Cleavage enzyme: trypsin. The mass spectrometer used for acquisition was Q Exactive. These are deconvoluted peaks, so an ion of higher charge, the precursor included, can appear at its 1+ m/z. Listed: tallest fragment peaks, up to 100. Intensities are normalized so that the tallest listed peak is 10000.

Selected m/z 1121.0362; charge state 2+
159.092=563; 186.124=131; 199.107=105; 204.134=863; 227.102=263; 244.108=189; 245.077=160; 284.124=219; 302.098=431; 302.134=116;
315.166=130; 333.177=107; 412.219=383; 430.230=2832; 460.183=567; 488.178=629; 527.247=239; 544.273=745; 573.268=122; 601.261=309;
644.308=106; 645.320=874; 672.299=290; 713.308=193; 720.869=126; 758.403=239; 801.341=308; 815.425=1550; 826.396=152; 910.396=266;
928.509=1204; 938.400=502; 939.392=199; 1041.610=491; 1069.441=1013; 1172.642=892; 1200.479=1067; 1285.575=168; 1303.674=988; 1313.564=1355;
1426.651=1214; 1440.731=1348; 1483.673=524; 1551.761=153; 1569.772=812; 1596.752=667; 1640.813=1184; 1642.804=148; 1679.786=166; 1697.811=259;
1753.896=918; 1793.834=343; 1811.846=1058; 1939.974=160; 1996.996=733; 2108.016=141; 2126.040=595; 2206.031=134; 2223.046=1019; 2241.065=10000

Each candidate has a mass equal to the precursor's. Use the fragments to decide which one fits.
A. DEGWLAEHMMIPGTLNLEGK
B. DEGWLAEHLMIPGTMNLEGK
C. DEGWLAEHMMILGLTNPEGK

It is C, DEGWLAEHMMILGLTNPEGK.

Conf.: very high
Peak identities:
* 204.134 = y(2)
* 333.177 = y(3)
* 430.230 = y(4)
* 544.273 = y(5)
* 645.320 = y(6)
* 758.403 = y(7)
* 815.425 = y(8)
* 928.509 = y(9)
* 1172.642 = y(11)
* 1303.674 = y(12)
* 1440.731 = y(13)
* 720.869 = y(13)^2
* 1569.772 = y(14)
* 1640.813 = y(15)
* 1753.896 = y(16)
* 1939.974 = y(17)
* 1996.996 = y(18)
* 2126.040 = y(19)
* 245.077 = b(2)
* 302.098 = b(3)
* 488.178 = b(4)
* 601.261 = b(5)
* 672.299 = b(6)
* 801.341 = b(7)
* 938.400 = b(8)
* 1069.441 = b(9)
* 1200.479 = b(10)
* 1313.564 = b(11)
* 1426.651 = b(12)
* 1483.673 = b(13)
* 1596.752 = b(14)
* 1697.811 = b(15)
* 1811.846 = b(16)
* 186.124 = y(2)-H2O
* 315.166 = y(3)-H2O
* 412.219 = y(4)-H2O
* 527.247 = y(5)-NH3
* 1551.761 = y(14)-H2O
* 2108.016 = y(19)-H2O
* 1679.786 = b(15)-H2O
* 1793.834 = b(16)-H2O
* 460.183 = a(4)
* 573.268 = a(5)
* 644.308 = a(6)
* 1285.575 = a(11)
* 2241.065 = precursor
* 199.107 = int PE-CO
* 227.102 = int PE
* 244.108 = int GW
* 284.124 = int PEG
* 159.092 = immonium W